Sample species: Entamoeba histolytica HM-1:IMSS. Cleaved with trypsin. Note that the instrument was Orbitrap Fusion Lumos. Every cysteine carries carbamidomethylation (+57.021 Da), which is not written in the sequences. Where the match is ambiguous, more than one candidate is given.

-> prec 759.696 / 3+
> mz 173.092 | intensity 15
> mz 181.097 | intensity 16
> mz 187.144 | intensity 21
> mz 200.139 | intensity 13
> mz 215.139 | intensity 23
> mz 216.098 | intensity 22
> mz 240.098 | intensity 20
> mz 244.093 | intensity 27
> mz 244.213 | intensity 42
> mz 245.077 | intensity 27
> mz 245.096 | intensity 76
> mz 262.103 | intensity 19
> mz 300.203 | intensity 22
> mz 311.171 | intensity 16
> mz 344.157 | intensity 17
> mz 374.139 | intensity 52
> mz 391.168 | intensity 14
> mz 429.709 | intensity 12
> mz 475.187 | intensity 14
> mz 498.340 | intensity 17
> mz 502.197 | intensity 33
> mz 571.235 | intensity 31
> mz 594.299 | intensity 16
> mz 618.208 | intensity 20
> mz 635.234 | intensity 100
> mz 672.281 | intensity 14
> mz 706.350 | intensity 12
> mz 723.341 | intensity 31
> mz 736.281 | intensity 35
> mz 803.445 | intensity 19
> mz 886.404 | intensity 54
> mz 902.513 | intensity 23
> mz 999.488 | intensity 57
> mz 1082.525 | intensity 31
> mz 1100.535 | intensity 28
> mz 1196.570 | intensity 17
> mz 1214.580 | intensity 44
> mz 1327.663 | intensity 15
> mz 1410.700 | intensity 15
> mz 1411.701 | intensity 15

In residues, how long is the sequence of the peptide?
Peptide length = 20 residues.

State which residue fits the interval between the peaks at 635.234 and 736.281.
Measured gap 101.047 versus residue mass 101.048: a match to threonine (T).

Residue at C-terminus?
That is aspartate (D).

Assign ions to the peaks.
int LT-CO: 187.14
int LT: 215.14
int TN: 216.10
y2-H2O: 244.09
y2-NH3: 245.08
int PM[+15.9949]: 245.10
y2: 262.10
b4: 344.16
int PM[+15.9949]E: 374.14
int TPM[+15.9949]E: 475.19
int PM[+15.9949]EQ: 502.20
y5-CH4SO: 571.24
b6: 594.30
y5-NH3: 618.21
y5: 635.23
y6-CH4SO: 672.28
b13-NH3++: 706.35
b7: 723.34
y6: 736.28
b8: 886.40
b9: 999.49
b10-H2O: 1082.53
b10: 1100.54
b11-H2O: 1196.57
b11: 1214.58
b12: 1327.66
b13-H2O: 1410.70
b13-H2O isotope: 1411.70

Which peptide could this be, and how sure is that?
1) ASNAIHEYLTNLTITPM[+15.9949]EQD, almost certain, 99%

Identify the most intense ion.
The annotation at m/z 635.234 is y5, which stands for the last 5 residues (PMEQD), charge 1+.

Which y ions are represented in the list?
y2, y5 and y6.

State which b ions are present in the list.
b4, b6, b7, b8, b9, b10, b11 and b12.